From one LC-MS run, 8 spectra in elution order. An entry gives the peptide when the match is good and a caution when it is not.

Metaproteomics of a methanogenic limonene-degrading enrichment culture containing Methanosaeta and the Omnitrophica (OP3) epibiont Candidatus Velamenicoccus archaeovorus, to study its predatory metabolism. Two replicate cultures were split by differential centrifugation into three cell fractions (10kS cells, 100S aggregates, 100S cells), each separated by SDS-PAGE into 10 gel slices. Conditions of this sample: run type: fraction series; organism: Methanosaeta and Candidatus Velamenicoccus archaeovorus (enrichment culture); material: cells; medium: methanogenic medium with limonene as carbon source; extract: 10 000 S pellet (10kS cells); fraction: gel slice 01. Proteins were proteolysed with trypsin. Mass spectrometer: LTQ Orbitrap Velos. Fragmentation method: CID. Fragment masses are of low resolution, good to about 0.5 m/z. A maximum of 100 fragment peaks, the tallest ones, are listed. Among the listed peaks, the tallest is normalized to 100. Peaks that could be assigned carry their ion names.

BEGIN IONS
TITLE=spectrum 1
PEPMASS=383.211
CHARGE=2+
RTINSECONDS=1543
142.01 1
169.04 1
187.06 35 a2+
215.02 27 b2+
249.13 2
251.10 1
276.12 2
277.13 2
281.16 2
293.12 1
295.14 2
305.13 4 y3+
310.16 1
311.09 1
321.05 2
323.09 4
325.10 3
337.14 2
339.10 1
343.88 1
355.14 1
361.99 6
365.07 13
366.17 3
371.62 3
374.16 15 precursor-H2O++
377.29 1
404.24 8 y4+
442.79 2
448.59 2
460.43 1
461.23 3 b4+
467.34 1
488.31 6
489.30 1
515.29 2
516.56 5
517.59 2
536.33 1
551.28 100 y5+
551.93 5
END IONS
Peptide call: DVFVTGK 0.35 / anything else 0.65

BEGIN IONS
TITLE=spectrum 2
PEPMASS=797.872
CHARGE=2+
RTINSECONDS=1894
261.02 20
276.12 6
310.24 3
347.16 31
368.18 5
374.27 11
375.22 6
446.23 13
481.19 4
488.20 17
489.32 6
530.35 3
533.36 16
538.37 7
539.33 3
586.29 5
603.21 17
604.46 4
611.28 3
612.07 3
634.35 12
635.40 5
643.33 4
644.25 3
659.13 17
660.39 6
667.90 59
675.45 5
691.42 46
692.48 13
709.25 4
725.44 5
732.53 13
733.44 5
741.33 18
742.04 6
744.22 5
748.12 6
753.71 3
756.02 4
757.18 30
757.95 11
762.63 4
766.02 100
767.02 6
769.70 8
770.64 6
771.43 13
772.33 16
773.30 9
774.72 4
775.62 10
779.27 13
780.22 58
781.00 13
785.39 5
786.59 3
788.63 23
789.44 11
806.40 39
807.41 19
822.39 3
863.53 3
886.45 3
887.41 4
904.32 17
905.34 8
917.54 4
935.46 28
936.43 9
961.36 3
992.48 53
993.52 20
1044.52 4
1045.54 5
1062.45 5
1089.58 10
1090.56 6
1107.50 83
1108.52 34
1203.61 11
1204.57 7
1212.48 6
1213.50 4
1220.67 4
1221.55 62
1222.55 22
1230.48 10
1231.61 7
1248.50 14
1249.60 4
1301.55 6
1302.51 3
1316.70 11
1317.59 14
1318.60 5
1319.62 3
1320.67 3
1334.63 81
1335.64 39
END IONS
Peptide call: unknown

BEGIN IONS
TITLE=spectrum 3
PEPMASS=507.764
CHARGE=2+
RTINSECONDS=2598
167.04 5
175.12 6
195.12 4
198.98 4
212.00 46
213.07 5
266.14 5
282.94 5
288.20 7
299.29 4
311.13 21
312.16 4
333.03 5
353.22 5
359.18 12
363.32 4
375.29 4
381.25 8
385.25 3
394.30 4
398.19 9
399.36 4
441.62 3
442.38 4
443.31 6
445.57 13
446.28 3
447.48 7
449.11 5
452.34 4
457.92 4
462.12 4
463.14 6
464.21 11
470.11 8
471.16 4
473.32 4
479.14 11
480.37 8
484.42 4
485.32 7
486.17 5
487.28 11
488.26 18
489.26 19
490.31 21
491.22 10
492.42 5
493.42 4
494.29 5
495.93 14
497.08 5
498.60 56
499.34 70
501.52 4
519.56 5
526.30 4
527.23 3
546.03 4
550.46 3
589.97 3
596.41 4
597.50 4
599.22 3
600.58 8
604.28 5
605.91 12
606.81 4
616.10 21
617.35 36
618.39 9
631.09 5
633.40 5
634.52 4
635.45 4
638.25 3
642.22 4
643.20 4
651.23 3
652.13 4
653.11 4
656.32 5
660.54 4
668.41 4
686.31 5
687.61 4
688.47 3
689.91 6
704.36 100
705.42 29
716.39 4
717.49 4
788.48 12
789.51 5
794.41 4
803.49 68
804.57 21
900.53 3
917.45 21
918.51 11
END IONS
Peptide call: no reliable match

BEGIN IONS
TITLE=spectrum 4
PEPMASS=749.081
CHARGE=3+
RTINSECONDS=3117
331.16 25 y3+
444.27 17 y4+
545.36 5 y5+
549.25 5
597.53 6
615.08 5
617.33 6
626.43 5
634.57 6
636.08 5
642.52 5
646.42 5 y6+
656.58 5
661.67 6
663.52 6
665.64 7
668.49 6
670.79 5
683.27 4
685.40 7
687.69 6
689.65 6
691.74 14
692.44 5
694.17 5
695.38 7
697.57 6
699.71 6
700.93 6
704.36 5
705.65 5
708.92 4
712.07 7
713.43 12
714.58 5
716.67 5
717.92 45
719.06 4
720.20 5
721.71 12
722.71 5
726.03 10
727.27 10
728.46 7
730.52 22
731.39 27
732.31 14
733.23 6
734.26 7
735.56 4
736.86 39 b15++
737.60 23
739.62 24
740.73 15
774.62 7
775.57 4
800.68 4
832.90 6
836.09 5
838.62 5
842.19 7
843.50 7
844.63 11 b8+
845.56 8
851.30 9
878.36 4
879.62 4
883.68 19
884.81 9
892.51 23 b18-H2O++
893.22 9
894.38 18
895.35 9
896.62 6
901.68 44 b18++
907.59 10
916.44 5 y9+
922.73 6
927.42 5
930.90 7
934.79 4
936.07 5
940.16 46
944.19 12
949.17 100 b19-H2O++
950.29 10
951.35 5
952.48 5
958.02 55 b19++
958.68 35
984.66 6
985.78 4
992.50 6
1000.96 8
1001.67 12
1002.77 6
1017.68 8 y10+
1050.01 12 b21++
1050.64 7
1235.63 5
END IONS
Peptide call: VAEVKSETASILTAAQTTIPSK 0.85 / anything else 0.15

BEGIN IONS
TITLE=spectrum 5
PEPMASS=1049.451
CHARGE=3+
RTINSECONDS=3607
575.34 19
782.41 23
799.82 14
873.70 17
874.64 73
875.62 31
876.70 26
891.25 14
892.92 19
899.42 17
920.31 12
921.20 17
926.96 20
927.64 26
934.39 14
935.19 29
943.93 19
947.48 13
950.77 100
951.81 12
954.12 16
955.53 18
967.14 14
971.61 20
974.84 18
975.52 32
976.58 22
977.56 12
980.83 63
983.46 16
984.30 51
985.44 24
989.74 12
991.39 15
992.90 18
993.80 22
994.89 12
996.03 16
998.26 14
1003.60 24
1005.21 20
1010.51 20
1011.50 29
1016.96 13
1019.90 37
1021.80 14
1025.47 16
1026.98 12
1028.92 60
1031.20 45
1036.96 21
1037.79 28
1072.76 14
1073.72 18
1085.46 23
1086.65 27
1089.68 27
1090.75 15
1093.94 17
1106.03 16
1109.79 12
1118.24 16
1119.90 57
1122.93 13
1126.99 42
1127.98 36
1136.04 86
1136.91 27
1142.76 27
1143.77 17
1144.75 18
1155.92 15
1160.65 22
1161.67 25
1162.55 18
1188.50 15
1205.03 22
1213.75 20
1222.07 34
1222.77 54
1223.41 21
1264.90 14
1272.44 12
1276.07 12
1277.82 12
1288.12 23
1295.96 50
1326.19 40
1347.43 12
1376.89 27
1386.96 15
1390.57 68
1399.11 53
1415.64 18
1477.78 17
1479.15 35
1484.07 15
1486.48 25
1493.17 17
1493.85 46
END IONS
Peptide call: not identified

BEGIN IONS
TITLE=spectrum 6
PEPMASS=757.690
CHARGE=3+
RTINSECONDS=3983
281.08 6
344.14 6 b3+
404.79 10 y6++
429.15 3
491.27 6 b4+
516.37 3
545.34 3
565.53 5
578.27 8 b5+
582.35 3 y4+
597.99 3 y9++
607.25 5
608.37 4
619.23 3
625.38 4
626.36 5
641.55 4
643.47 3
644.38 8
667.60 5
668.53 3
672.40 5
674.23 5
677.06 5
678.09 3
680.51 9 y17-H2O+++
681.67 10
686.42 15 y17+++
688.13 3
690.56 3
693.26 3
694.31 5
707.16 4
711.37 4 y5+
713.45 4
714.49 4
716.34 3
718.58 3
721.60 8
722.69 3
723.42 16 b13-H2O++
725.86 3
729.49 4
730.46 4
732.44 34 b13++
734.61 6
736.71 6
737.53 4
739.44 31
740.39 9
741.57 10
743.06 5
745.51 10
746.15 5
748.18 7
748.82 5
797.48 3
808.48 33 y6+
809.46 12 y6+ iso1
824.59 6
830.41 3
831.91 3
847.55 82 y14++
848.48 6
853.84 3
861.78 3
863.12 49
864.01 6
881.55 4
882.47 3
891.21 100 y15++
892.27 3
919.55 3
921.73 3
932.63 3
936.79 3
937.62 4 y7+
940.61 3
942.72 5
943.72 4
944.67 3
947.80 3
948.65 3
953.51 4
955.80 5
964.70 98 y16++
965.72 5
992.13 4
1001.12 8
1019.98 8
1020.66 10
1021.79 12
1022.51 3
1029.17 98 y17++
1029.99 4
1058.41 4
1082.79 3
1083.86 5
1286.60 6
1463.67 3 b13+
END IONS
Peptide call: DVEFSPEDASRTEPEFLFR 0.99

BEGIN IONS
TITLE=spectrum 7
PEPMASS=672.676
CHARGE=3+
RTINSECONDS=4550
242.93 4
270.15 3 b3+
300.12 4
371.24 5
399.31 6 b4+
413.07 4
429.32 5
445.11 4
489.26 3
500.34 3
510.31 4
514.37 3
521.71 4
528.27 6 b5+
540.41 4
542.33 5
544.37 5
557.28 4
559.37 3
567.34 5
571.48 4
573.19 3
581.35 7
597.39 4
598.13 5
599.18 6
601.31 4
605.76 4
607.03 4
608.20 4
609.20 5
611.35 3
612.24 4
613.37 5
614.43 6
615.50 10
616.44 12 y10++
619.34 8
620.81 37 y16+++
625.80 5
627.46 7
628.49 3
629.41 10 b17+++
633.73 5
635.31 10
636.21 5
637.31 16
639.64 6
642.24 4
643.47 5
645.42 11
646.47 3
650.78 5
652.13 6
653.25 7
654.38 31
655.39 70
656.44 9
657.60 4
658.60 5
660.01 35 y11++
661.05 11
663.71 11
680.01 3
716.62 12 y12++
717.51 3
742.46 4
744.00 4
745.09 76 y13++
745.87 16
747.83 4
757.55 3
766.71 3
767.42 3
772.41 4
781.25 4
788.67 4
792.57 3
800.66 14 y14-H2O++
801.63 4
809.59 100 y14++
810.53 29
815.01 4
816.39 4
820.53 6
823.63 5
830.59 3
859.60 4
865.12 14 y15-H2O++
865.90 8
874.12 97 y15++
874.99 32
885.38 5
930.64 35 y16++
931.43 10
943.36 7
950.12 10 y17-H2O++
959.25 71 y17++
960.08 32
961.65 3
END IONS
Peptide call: VGLEEGLSATVSWFRDHI 0.95

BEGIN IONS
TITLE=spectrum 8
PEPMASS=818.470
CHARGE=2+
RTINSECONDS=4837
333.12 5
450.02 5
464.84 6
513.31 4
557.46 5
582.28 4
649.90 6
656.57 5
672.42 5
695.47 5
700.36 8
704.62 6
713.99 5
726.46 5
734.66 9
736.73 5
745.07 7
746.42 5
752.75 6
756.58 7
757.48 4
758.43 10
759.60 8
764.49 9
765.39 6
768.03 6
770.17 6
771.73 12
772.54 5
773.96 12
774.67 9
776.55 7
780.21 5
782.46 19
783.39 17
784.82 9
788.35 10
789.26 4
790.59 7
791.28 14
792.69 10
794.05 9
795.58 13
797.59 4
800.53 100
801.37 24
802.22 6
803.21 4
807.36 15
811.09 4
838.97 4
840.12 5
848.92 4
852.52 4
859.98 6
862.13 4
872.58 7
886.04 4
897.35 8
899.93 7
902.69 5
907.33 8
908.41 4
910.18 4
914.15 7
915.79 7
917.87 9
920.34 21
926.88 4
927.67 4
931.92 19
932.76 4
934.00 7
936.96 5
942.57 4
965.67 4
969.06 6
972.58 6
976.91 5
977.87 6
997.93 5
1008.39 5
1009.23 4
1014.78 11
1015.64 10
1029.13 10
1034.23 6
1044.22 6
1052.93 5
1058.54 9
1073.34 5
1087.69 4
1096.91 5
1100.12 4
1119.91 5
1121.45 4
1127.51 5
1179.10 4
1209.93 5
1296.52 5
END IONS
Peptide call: unknown